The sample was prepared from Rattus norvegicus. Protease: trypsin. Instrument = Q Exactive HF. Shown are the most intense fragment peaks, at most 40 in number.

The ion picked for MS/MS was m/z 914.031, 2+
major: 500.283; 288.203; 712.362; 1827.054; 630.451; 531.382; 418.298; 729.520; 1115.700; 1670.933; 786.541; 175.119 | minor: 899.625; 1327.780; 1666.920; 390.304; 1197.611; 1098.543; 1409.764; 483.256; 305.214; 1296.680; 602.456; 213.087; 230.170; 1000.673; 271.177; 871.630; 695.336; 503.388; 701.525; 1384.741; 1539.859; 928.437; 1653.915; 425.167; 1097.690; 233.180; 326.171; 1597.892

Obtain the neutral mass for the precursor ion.
That works out to 1826.047 Da: (m/z − 1.00728) × 2.

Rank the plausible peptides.
[TMTpro]-LLVVGITDPDPDIR
Probability: 0.99

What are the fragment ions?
[(175.119, "y1 +R"), (288.203, "y2 +I"), (500.283, "y4 +PD"), (712.362, "y6 +PD"), (928.437, "y8 +TD"), (1098.543, "y10 +GI"), (1197.611, "y11 +V"), (1296.680, "y12 +V"), (1409.764, "y13 +L"), (418.298, "b1 +[TMTpro]-L"), (531.382, "b2 +L"), (630.451, "b3 +V"), (729.520, "b4 +V"), (786.541, "b5 +G"), (899.625, "b6 +I"), (1000.673, "b7 +T"), (1115.700, "b8 +D"), (1327.780, "b10 +PD"), (1539.859, "b12 +PD"), (271.177, "y2-NH3"), (483.256, "y4-NH3"), (695.336, "y6-NH3"), (1097.690, "b8-H2O"), (390.304, "a1"), (503.388, "a2"), (602.456, "a3"), (701.525, "a4"), (871.630, "a6"), (1827.054, "p"), (213.087, "internal DP"), (326.171, "internal PDI"), (425.167, "internal DPDP"), (305.214, "cleaved tag")]